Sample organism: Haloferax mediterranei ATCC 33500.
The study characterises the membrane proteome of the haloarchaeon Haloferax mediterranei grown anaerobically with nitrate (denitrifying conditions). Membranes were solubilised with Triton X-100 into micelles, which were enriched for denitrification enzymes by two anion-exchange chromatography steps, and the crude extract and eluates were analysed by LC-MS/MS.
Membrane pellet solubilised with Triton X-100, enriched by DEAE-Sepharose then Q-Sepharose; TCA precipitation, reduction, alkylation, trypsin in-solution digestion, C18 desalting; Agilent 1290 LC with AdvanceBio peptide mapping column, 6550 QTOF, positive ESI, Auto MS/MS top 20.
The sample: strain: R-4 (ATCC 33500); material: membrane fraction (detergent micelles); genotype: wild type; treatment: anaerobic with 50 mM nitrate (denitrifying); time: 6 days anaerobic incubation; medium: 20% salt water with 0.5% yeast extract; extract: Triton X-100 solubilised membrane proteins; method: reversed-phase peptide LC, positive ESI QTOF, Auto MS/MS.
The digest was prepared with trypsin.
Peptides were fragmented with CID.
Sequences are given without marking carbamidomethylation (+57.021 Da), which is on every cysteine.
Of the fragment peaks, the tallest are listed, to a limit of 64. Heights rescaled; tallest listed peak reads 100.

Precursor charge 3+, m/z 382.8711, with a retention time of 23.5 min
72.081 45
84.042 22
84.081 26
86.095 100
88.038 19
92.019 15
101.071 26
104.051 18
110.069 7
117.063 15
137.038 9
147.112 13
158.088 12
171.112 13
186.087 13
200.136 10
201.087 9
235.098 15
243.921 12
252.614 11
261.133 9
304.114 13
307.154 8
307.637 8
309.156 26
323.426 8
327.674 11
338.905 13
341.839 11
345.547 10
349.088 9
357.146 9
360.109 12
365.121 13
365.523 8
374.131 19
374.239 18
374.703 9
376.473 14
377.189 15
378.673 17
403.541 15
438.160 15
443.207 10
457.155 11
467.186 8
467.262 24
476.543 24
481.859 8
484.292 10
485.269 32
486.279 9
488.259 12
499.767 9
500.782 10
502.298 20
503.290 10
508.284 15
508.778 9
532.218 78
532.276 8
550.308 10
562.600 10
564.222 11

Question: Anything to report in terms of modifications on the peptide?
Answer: No, none to report.

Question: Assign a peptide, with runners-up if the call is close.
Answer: MRDELQQVK - secure, 98%

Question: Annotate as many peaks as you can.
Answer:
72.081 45 imm(V)
84.042 22 unknown
84.081 26 imm(K-NH3)
86.095 100 imm(L/I)
88.038 19 imm(D)
92.019 15 unknown
101.071 26 imm(Q)
104.051 18 imm(M)
110.069 7 unknown
117.063 15 unknown
137.038 9 unknown
147.112 13 y(1)
158.088 12 unknown
171.112 13 unknown
186.087 13 unknown
200.136 10 unknown
201.087 9 unknown
235.098 15 unknown
243.921 12 unknown
252.614 11 unknown
261.133 9 unknown
304.114 13 unknown
307.154 8 unknown
307.637 8 unknown
309.156 26 unknown
323.426 8 unknown
327.674 11 unknown
338.905 13 unknown
341.839 11 unknown
345.547 10 unknown
349.088 9 unknown
357.146 9 unknown
360.109 12 unknown
365.121 13 unknown
365.523 8 unknown
374.131 19 unknown
374.239 18 y(3)
374.703 9 unknown
376.473 14 unknown
377.189 15 p-NH3+++
378.673 17 b(6)-NH3++
403.541 15 unknown
438.160 15 unknown
443.207 10 unknown
457.155 11 unknown
467.186 8 unknown
467.262 24 unknown
476.543 24 unknown
481.859 8 unknown
484.292 10 unknown
485.269 32 y(4)-NH3
486.279 9 unknown
488.259 12 unknown
499.767 9 y(8)-NH3++
500.782 10 unknown
502.298 20 y(4)
503.290 10 unknown
508.284 15 y(8)++
508.778 9 unknown
532.218 78 b(4)
532.276 8 unknown
550.308 10 unknown
562.600 10 unknown
564.222 11 unknown

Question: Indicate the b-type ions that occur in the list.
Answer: b4.

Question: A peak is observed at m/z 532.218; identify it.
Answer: m/z 532.218 is b(4): the first 4 residues (MRDE), charge 1+.

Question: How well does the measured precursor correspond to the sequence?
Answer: Error +4.5 ppm vs. calculated m/z 382.8694.

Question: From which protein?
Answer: Phage-shock protein (pspA, I3R7X6), residues 36 to 44.